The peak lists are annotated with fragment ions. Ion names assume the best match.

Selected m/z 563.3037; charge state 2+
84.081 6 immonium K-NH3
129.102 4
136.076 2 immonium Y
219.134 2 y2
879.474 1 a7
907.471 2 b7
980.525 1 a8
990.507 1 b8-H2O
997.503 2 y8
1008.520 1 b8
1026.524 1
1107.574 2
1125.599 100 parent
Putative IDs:
1) KMNEKLYTV (prob. 0.90)
Modifications: none; Chemical formula: C50H84N12O15S; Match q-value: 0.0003; Protein: Sister chromatid cohesion protein PDS5 homolog B (PDS5B, Q9NTI5); Residues: 1060-1068; Measured neutral mass: 1124.593 Da; Stretches of unproven order: M2-Y7

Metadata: Organism of origin: Homo sapiens. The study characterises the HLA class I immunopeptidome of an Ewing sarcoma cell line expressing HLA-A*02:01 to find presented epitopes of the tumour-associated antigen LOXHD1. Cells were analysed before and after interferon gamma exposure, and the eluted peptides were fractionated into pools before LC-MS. Sample details: run type: fraction series; strain: SK-N-MC expressing HLA-A*02:01; material: cells; health: Ewing sarcoma; treatment: untreated; extract: HLA class I peptides (bb7.2 immunoprecipitation); fraction: 7. These are peptides measured without any protease digest. The instrument in this experiment was Orbitrap Fusion.